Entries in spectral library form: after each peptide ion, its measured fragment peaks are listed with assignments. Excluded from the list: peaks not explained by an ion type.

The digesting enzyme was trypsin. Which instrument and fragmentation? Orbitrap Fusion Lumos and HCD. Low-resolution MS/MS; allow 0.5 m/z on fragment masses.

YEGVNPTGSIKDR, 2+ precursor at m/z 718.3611
175.2, 23.09 = y1
265.1, 16.30 = a2
293.1, 20.91 = b2
332.1, 6.76 = b3-H2O
350.1, 32.98 = b3
351.2, 6.74 = b3 M+1
400.2, 5.28 = y3-H2O
418.3, 5.88 = y3
421.2, 19.19 = a4
431.2, 8.01 = b4-H2O
437.4, 16.01 = y8^2
449.2, 11.67 = b4
485.5, 9.76 = y9-H2O^2
494.6, 16.01 = y9^2
535.3, 5.46 = a5
544.0, 7.10 = y10^2
545.4, 5.91 = b5-H2O
563.4, 12.71 = y11-H2O^2 or b5
572.4, 19.80 = y11^2
618.5, 5.56 = y5
675.4, 22.54 = y6
709.6, 14.61 = p-H2O^2
776.5, 9.20 = y7
855.4, 4.90 = y8-H2O
873.5, 100.00 = y8
874.5, 44.45 = y8 M+1
970.5, 11.60 = y9-NH3
971.5, 4.85 = y9-NH3 M+1
987.6, 58.72 = y9
988.6, 35.05 = y9 M+1
1143.7, 19.11 = y11
1144.6, 12.51 = y11 M+1
Est. probability: 99%

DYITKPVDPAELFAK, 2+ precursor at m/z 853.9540
218.2, 15.52 = y2
251.0, 16.67 = a2
279.1, 46.87 = b2
365.1, 13.35 = y3
392.1, 24.13 = b3
493.2, 20.19 = b4
544.0, 20.21 = y10^2
607.5, 12.20 = y5
775.5, 64.21 = y7
776.5, 22.43 = y7 M+1
890.5, 17.93 = y8
932.5, 15.22 = b8
1086.7, 100.00 = y10
1087.6, 58.82 = y10 M+1
1214.8, 10.97 = y11
1315.8, 21.74 = y12
1316.8, 10.49 = y12 M+1
Est. probability: 99%

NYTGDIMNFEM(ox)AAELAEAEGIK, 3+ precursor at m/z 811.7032
250.2, 62.85 = a2
278.1, 80.85 = b2
317.3, 54.82 = y3
480.3, 90.37 = y9^2
517.3, 45.91 = y5
551.4, 46.15 = y11^2 or b5
593.4, 74.23 = b10^2
646.3, 74.59 = y6
667.2, 29.82 = b11^2
717.4, 94.46 = y7
718.4, 33.77 = y7 M+1
820.3, 27.78 = y15^2
830.5, 100.00 = y8
831.5, 41.45 = y8 M+1
909.4, 28.31 = b8
959.6, 81.22 = y9
960.5, 54.82 = y9 M+1
994.7, 32.72 = b18^2
1030.7, 47.41 = y10
1101.7, 34.86 = y11
Est. probability: 95%
Alternative assignments: NYTGDIM(ox)NFEMAAELAEAEGIK (confidence 5%)

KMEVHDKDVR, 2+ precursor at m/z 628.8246
175.1, 7.58 = y1
260.1, 2.92 = b2
274.2, 100.00 = y2
361.3, 6.70 = a3
385.3, 5.23 = y6^2
389.2, 8.05 = y3 or b3
460.3, 3.59 = a4
488.3, 6.61 = b4
489.3, 2.09 = b4 M+1
499.4, 10.52 = y8^2 or y4-H2O
517.4, 16.46 = y4
518.4, 2.95 = y4 M+1
565.0, 19.36 = y9^2
625.4, 9.12 = b5
626.4, 2.63 = b5 M+1
632.3, 14.25 = y5
633.3, 4.26 = y5 M+1
740.4, 12.03 = b6
741.3, 4.33 = b6 M+1
769.4, 34.21 = y6
770.4, 12.33 = y6 M+1
868.5, 21.13 = y7 or b7
965.5, 14.92 = b8-H2O
980.5, 1.98 = y8-NH3
983.5, 50.08 = b8
984.5, 24.70 = b8 M+1
997.5, 25.02 = y8
998.5, 10.79 = y8 M+1
1082.6, 2.64 = b9
1128.6, 15.77 = y9
1129.6, 10.18 = y9 M+1
Est. probability: 99%

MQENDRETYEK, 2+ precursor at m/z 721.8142
243.1, 16.64 = b2-NH3
260.1, 42.04 = b2
276.2, 26.48 = y2
389.2, 14.16 = b3
439.3, 18.55 = y3
502.9, 20.18 = b8^2
540.3, 16.88 = y4
592.4, 16.52 = y9^2
656.5, 39.09 = y10^2
713.1, 47.92 = p-H2O^2
774.4, 13.28 = b6
825.5, 28.01 = y6
826.5, 10.19 = y6 M+1
875.4, 12.28 = a7
903.4, 17.77 = b7
940.5, 13.27 = y7
976.5, 17.89 = a8
986.5, 10.69 = b8-H2O
1004.5, 42.52 = b8
1005.5, 22.10 = b8 M+1
1036.5, 11.61 = y8-H2O
1037.5, 31.31 = y8-NH3
1038.5, 10.03 = y8-NH3 M+1
1054.5, 41.24 = y8
1055.5, 28.56 = y8 M+1
1149.5, 11.53 = b9-H2O
1167.5, 62.77 = b9
1168.5, 26.70 = b9 M+1
1183.6, 100.00 = y9
1184.6, 58.98 = y9 M+1
1294.6, 14.37 = y10-NH3
1295.6, 8.33 = y10-NH3 M+1
1296.6, 91.17 = b10
1297.6, 57.88 = b10 M+1
1311.6, 17.29 = y10
1312.6, 11.52 = y10 M+1
Est. probability: 99%

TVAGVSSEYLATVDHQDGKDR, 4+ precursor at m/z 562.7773
173.1, 100.00 = a2
175.1, 20.72 = y1
201.0, 68.81 = b2
428.4, 23.68 = b5 or y7^2
475.3, 17.72 = y4
535.5, 19.08 = y9^2
586.0, 49.88 = y10^2
621.3, 44.17 = y11^2
678.0, 44.78 = y12^2
759.6, 36.29 = y13^2
867.7, 30.17 = y15^2
910.8, 51.40 = y16^2
Est. probability: 99%